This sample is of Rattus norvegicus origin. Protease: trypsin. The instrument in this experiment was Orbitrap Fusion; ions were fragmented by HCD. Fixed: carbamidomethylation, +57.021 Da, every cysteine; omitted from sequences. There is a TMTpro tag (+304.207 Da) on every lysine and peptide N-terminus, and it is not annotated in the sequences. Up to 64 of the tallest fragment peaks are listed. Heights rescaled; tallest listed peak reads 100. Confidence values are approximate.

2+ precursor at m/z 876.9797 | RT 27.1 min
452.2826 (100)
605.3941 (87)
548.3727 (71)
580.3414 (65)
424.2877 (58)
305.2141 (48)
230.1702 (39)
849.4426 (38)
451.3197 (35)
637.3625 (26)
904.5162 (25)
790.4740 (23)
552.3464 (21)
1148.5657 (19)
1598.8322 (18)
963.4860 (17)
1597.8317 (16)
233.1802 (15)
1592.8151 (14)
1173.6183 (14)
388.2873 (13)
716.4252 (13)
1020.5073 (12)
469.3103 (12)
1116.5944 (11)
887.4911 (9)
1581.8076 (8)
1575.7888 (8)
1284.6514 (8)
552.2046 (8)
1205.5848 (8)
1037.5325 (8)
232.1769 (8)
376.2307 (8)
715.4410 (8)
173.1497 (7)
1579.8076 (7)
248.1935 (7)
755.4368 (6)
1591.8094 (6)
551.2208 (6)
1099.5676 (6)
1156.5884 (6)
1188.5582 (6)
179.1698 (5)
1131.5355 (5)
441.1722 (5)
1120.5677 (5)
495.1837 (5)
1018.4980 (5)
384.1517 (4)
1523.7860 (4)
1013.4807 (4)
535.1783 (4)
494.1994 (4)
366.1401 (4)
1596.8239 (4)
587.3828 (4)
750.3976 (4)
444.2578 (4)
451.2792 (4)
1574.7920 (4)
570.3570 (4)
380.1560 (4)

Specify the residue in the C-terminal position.
Lysine (K)

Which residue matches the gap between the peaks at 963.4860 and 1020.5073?
It works out to 57.0213, which fits glycine (G) (residue mass 57.0215).

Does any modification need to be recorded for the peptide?
Nope.

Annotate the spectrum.
whole tag 305.21
internal-GPDN 384.15
a1 424.29
y1 451.32
b1 452.28
y2 548.37
a2 552.35
b2 580.34
y3-18 587.38
y3 605.39
b3 637.36
y4-18 715.44
y4-17 716.43
y5 790.47
b5 849.44
y6-17 887.49
y6 904.52
b6 963.49
b7 1020.51
y8-17 1099.57
y8 1116.59
a8 1120.57
b8-17 1131.54
b8 1148.57
y9-17 1156.59
y9 1173.62
b9-17 1188.56
b9 1205.58

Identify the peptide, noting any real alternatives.
FQGPDNGQGPK
Conf.: 99%

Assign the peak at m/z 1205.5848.
Peak m/z 1205.5848 -> b9: the first 9 residues (FQGPDNGQG), charge 1+.

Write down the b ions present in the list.
b1, b2, b3, b5, b6, b7, b8 and b9.

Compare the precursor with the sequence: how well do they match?
By calculation the m/z is 876.9799, which means an error of -0.2 ppm.